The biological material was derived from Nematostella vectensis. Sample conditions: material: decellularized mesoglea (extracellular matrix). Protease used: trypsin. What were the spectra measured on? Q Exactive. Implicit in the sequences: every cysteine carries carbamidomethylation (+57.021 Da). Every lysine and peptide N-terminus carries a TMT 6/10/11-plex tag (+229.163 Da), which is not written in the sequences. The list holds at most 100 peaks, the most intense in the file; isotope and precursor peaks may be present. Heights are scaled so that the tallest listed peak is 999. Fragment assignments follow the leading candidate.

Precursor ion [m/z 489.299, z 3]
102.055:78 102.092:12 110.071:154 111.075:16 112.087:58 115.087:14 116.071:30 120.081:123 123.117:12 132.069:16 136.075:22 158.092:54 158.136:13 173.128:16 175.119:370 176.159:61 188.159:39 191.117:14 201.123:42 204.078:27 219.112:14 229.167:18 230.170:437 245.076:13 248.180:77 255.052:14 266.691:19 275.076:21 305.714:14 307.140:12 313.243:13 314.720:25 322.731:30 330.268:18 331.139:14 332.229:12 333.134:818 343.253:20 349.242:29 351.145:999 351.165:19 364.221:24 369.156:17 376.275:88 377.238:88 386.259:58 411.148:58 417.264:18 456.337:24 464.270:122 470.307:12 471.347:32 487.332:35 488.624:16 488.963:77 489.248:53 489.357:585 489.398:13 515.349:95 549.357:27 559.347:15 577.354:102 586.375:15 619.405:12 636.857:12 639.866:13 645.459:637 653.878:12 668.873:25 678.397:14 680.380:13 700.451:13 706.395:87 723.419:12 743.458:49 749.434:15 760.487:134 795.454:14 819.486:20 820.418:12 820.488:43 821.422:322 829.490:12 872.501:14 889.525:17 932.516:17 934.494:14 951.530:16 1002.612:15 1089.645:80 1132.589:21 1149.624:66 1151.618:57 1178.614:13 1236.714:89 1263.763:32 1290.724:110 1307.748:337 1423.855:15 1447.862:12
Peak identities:
* 175.119 = y1+ +R
* 266.691 = y2++ +K
* 645.459 = y3+ +I
* 760.487 = y4+ +D
* 889.525 = y5+ +E
* 1002.612 = y6+ +I
* 1089.645 = y7+ +S
* 377.238 = b1+ +F
* 464.270 = b2+ +S
* 577.354 = b3+ +I
* 706.395 = b4+ +E
* 821.422 = b5+ +D
* 158.092 = y1-NH3+
* 515.349 = y2-NH3+
* 314.720 = y3-NH3++
* 743.458 = y4-NH3+
* 872.501 = y5-NH3+
* 559.347 = b3-H2O+
* 349.242 = a1+
* 549.357 = a3+
* 678.397 = a4+
* 586.375 = internal DIK
* 102.055 = imm. E
* 112.087 = imm. R-NH3
* 120.081 = imm. F
* 230.170 = intact tag
Best candidate: FSIEDIKR - very strong
Monoisotopic mass: 1464.8706 Da; Explained intensity: 39%; Bond coverage: 7 of 7; Protein match: Serine/threonine-protein kinase NIM1 (NEMVEDRAFT_v1g239601, A7RNJ8); Location: 293-300; Measured neutral mass: 1464.875 Da; Order not fixed by the main ion series: none